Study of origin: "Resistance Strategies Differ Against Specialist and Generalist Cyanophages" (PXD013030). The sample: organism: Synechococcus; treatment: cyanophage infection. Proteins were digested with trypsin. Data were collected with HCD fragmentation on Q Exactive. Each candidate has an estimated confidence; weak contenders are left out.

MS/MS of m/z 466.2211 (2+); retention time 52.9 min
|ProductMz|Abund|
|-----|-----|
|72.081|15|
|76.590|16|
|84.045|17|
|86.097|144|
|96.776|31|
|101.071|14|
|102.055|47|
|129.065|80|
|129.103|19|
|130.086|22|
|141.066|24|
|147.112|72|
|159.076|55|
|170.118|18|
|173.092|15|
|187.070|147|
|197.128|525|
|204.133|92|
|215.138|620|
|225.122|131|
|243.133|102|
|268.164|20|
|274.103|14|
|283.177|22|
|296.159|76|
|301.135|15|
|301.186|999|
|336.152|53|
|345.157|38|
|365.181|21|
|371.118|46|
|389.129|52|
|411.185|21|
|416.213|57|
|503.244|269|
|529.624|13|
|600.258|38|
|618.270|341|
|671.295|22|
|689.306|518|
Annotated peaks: 84.045 Imm-E-18, 86.097 Imm-L/I, 102.055 a1, 129.103 y1-18, 130.086 y1-17, 147.112 y1, 159.076 int(AD-28), 187.070 int(AD), 204.133 y2, 215.138 a2, 225.122 b2-18, 243.133 b2, 274.103 int(ADS), 283.177 y3-18, 296.159 b3-18, 301.186 y3, 336.152 y7-18^2, 345.157 y7^2, 389.129 int(ADSD), 411.185 b4-18, 416.213 y4, 503.244 y5, 600.258 y6-18, 618.270 y6, 671.295 y7-18, 689.306 y7
Likeliest peptide: EIADSDPGK (0.99)
Modified residues: none
Precursor mass error: -1.9 ppm
Bonds covered: 7 of 8
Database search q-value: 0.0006
Measured neutral mass: 930.428 Da
Order taken from the database: E1-I2